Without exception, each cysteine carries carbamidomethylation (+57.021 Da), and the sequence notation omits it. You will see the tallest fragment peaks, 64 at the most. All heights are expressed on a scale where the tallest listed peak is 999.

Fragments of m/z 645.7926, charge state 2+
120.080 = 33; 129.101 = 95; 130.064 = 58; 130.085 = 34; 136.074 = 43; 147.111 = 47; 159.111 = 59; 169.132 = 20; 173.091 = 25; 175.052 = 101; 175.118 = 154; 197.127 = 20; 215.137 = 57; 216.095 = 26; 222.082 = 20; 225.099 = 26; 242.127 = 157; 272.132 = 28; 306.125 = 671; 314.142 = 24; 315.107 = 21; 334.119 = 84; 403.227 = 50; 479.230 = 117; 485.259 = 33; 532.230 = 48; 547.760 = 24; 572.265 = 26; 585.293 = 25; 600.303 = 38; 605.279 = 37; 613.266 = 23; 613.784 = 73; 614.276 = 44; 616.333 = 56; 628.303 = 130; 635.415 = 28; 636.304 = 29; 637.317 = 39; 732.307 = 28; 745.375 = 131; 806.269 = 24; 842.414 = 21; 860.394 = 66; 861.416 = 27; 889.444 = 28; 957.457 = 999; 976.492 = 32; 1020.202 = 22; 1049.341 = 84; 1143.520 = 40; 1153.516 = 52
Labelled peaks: 175.118: y1 | 306.125: a2 | 334.119: b2 | 403.227: y3 | 479.230: y8(2+) | 485.259: y4-NH3 | 572.265: y9(2+) | 613.784: precursor-CH4SO(2+) | 616.333: y5 | 745.375: y6 | 860.394: y7 | 957.457: y8 | 1143.520: y9
Best hit: M[Oxidation]WPDENVVER (99%)
PTMs: oxidation on M1
Precursor error: -0.3 ppm
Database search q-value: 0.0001
Protein: Eukaryotic translation initiation factor 3 subunit L (eif-3.L, Q95QW0)
Position in protein: 75-84
Order taken from the database: N6-V7, V8-E9

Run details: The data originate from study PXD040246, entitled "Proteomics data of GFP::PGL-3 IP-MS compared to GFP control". The sample material stems from Caenorhabditis elegans. Proteolytic enzyme: trypsin. Acquisition: HCD on Orbitrap Exploris 480.